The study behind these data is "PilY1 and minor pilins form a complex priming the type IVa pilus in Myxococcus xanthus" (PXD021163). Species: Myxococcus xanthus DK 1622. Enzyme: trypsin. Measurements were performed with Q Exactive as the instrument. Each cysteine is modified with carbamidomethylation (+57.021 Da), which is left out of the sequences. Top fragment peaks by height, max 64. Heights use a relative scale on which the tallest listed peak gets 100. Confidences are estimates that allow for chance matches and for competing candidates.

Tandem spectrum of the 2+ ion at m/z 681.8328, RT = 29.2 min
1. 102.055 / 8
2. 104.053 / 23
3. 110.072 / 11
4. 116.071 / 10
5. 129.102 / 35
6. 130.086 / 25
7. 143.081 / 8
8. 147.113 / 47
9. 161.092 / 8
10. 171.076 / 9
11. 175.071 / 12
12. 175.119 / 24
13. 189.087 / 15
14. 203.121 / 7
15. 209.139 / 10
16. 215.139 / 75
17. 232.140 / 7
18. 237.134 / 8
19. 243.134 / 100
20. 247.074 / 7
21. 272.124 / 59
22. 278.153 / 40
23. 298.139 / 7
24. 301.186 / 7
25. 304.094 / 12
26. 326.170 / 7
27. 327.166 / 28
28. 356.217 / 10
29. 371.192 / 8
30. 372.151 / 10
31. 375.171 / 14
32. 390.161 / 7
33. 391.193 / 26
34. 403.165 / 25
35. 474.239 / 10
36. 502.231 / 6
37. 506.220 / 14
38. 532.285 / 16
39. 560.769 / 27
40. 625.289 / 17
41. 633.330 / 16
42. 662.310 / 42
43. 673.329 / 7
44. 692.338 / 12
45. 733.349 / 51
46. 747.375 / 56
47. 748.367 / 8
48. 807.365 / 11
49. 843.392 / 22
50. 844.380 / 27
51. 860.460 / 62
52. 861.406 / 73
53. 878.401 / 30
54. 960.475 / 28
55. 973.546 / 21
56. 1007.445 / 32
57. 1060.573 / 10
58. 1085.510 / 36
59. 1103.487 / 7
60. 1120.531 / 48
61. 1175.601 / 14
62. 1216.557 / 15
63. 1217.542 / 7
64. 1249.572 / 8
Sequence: LELEADREEMK, probability 99%
Chemical formula: C56H95N15O22S; Calculated monoisotopic mass: 1361.6497 Da; Error: +1.0 ppm; Bonds covered: 8 of 10; Species: Myxococcus xanthus; Observed mass: 1361.651 Da
Fragment annotation:
  102.06 imm(E)
  104.05 imm(M)
  129.10 y1-H2O
  130.09 y1-NH3
  147.11 y1
  215.14 a2
  243.13 b2
  278.15 y2
  356.22 b3
  560.77 y9 2+
  625.29 y10 2+
  692.34 y5
  807.37 y6
  878.40 y7
  1007.45 y8
  1085.51 b9
  1120.53 y9
  1216.56 b10
  1249.57 y10
Probable co-eluting peptide: VGDMVQAGVDSER (2+), giving y1 175.12, b3 272.12, y3 391.19, b4 403.17, b5 502.23, y4 506.22, y6 662.31, y7 733.35, y8 861.41, y9 960.48